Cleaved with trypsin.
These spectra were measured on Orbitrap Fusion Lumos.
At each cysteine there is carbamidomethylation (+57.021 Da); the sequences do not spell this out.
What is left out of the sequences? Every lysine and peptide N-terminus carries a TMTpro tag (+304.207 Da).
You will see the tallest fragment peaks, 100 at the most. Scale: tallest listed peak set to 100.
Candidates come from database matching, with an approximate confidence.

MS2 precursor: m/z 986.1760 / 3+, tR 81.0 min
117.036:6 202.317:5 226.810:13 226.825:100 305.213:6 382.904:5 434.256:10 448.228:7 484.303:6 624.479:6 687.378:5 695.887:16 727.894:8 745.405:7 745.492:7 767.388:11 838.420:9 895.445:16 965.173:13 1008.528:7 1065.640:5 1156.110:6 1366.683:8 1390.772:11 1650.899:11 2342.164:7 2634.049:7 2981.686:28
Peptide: EFDAAGISFPYPQM(ox)DVNFKR, 90%
Calculated mass: 2955.5086 Da; Precursor mass error: -0.8 ppm; Intensity explained: 29%; Neutral mass: 2955.506 Da
Assignments: cleaved tag 305.213, b1 434.256, y5²⁺ 484.303, y9-CH4SO²⁺ 695.887, y9²⁺ 727.894, b4 767.388, b5 838.420, b6 895.445, b7 1008.528, y9-CH4SO 1390.772